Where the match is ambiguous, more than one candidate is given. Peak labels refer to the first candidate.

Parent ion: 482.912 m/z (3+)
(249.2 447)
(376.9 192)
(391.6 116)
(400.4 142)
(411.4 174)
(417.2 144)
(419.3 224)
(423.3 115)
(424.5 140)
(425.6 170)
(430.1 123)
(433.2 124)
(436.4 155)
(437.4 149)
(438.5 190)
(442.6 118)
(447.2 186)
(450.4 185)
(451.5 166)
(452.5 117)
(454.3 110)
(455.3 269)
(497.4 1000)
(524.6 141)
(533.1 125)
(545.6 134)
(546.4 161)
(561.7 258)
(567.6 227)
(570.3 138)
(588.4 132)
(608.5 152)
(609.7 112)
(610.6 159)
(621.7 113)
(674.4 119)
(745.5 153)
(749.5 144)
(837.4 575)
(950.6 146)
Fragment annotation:
400.4 → y4
497.4 → y5 +P
249.2 → y5^2
610.6 → y6 +I
674.4 → b6
837.4 → b7 +Y
419.3 → b7^2
950.6 → b8 +I
524.6 → b9^2 +P
588.4 → b11^2 +AG
Possible identities:
#1 SETNEIYIPAGPR (90%)
Calculated monoisotopic mass: 1445.7151 Da
Intensity explained: 40%
Bond coverage: 5 of 12
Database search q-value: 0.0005
Order not fixed by the main ion series: S1-I6, A10-G11, P12-R13

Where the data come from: The proteins underwent trypsin digestion. Fragment m/z values are accurate only to about 0.5.